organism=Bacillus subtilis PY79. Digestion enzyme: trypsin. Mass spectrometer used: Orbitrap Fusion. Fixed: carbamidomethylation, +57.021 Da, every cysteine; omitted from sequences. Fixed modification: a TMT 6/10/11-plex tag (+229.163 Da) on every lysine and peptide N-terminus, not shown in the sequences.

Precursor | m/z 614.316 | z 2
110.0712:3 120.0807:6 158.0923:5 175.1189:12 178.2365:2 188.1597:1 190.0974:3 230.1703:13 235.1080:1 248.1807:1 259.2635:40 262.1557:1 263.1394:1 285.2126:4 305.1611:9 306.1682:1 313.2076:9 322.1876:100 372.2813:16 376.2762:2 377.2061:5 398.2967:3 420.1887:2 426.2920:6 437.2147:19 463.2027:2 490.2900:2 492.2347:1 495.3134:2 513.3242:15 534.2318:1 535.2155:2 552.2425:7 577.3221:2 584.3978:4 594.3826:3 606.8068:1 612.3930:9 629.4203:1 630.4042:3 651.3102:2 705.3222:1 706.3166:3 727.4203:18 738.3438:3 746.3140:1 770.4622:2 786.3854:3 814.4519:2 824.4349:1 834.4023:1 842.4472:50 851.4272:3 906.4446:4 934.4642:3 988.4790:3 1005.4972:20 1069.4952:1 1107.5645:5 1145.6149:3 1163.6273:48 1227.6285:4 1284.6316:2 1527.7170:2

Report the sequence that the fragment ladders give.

Precursor m/z 614.316, charge 2+, neutral mass 1226.617 Da.

y ladder (C-terminus first), start = water + proton (19.018):
y1 175.1189: +156.1011 = R
y2 322.1876: +147.0687 = F
y3 437.2147: +115.0271 = D
y4 552.2425: +115.0278 = a gap consistent with D
y5 651.3102: +99.0677 = V
y6 738.3438: +87.0336 = S
y7 851.4272: +113.0834 = L/I
Mass difference, last y ion to MH+: 376.20 = M(+15.99) with the terminal +229.16

b-ion series, N-terminus onward, starting at 1.007 (a proton):
b1 377.2061: +376.1988 = M(+15.99) with the terminal +229.16
b2 490.2900: +113.0839 = L/I
b3 577.3221: +87.0321 = S
b(n) 906.4446: +329.1225 = a gap, not read here
From the end of the b ladder to the whole peptide (MH+, less water): 303.17 = possibly F + R

Sequence with mass gaps: M[Oxidation]LSV(115.0278 Da)DFR. Leu and Ile weigh the same, so both are written L.

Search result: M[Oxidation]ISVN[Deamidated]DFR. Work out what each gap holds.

The gap of 115.0278 is N[Deamidated], calculated 115.027.
Peptide mass: 1226.617 Da (calculated).

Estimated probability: 99%
Labelled peaks:
| m/z | ion |
|---|---|
| 175.1189 | y1 |
| 322.1876 | y2 |
| 437.2147 | y3 |
| 552.2425 | y4 |
| 651.3102 | y5 |
| 738.3438 | y6 |
| 851.4272 | y7 |
| 377.2061 | b1 |
| 490.2900 | b2 |
| 577.3221 | b3 |
| 906.4446 | b6 |
| 158.0923 | y1-NH3 |
| 305.1611 | y2-NH3 |
| 420.1887 | y3-NH3 |
| 534.2318 | y4-H2O |
| 535.2155 | y4-NH3 |
| 834.4023 | y7-NH3 |
| 426.2920 | b2-CH4SO |
| 513.3242 | b3-CH4SO |
| 612.3930 | b4-CH4SO |
| 727.4203 | b5-CH4SO |
| 842.4472 | b6-CH4SO |
| 1227.6285 | precursor |
| 120.0807 | immonium F |
| 230.1703 | intact tag |